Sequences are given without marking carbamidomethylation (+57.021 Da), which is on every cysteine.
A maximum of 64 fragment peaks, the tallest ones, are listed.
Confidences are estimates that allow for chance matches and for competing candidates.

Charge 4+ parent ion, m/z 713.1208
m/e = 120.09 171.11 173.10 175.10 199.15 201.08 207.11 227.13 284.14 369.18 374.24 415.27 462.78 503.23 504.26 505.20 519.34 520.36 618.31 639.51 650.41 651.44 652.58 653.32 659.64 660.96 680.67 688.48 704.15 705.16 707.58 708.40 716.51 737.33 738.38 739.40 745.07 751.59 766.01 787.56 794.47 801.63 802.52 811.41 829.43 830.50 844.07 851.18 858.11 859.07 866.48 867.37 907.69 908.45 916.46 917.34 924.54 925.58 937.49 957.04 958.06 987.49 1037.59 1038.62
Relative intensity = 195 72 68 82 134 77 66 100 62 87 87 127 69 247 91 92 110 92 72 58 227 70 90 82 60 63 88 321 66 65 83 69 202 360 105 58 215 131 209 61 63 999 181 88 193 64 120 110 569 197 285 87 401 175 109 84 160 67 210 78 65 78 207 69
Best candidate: no reliable match
Neutral mass: 2848.454 Da

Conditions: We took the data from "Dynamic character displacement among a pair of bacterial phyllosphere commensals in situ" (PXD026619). Species in the dataset: Rhizobium sp. Leaf68 and Sphingomonas sp. Leaf257. Enzymatic digestion was performed using trypsin. MS instrument: Orbitrap Fusion | fragmentation: HCD. Fragment masses are of low resolution, good to about 0.5 m/z.